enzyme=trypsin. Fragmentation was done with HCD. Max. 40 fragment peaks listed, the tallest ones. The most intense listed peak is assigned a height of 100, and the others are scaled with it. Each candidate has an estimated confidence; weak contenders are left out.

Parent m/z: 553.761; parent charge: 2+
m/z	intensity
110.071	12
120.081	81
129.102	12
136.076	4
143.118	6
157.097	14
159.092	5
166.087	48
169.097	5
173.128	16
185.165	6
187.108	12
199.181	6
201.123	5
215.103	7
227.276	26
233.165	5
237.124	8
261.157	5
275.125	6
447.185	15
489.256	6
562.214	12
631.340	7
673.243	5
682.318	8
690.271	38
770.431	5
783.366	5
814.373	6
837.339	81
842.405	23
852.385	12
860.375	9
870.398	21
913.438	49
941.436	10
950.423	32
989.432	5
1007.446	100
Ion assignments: 166.09 = y1; 237.12 = y2; 562.21 = y5; 690.27 = y6; 837.34 = y7; 950.42 = y8; 1007.45 = y9; 157.10 = b2; 682.32 = b6; 783.37 = b7; 870.40 = b8; 941.44 = b9; 673.24 = y6-17; 989.43 = y9-18; 852.39 = b8-18; 129.10 = a2; 842.41 = a8; 913.44 = a9; 120.08 = imm(F)
Likeliest peptide: VGLFQDTSAF, carrying a sodium ion in place of a proton (+21.982 Da) at an undetermined site (90%)
Precursor neutral mass: 1105.507 Da